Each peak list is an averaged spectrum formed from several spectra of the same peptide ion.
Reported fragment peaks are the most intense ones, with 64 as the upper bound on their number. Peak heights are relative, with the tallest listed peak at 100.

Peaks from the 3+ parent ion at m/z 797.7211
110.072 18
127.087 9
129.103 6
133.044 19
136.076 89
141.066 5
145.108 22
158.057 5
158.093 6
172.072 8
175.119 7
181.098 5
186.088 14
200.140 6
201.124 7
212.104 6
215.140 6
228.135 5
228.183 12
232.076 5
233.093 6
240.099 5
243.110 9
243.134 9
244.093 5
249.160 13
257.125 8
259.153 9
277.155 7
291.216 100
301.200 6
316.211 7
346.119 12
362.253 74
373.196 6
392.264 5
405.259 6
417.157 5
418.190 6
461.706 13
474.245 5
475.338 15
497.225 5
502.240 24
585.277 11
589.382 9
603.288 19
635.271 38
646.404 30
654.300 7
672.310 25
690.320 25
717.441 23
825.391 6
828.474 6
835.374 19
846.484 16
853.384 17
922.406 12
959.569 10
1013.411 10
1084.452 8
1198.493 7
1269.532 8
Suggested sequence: [iTRAQ4plex]-NNETSYC[Carbamidomethyl]ANAYLEAGNIAK[iTRAQ4plex]
How sure: 99%
Molecular formula: C96[13C]6H159N27[15N]2O35S; Backbone bonds with an ion: 18 of 18; Order not fixed by the main ion series: none
Marked peaks:
110.072 18 n/a
127.087 9 n/a
129.103 6 n/a
133.044 19 Imm-C(cam)
136.076 89 Imm-Y
141.066 5 n/a
145.108 22 tag ion
158.057 5 n/a
158.093 6 internal-AN-CO
172.072 8 internal-GN
175.119 7 n/a
181.098 5 n/a
186.088 14 internal-AN
200.140 6 internal-NI-CO
201.124 7 n/a
212.104 6 n/a
215.140 6 internal-LE-CO
228.135 5 internal-NI
228.183 12 n/a
232.076 5 internal-C[Carbamidomethyl]A
233.093 6 n/a
240.099 5 n/a
243.110 9 internal-AGN
243.134 9 internal-LE
244.093 5 internal-NE
249.160 13 internal-YL-CO
257.125 8 internal-ANA
259.153 9 b1
277.155 7 internal-YL
291.216 100 y1
301.200 6 n/a
316.211 7 n/a
346.119 12 internal-C[Carbamidomethyl]AN
362.253 74 y2
373.196 6 b2
392.264 5 n/a
405.259 6 n/a
417.157 5 internal-C[Carbamidomethyl]ANA
418.190 6 n/a
461.706 13 n/a
474.245 5 a3
475.338 15 y3
497.225 5 n/a
502.240 24 b3
585.277 11 b4-H2O
589.382 9 y4
603.288 19 b4
635.271 38 n/a
646.404 30 y5
654.300 7 n/a
672.310 25 b5-H2O
690.320 25 b5
717.441 23 y6
825.391 6 a6
828.474 6 y7-H2O
835.374 19 b6-H2O
846.484 16 y7
853.384 17 b6
922.406 12 n/a
959.569 10 y8
1013.411 10 b7
1084.452 8 b8
1198.493 7 b9
1269.532 8 b10

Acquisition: The sample was taken from Plasmodium falciparum. Fragmentation was carried out by HCD.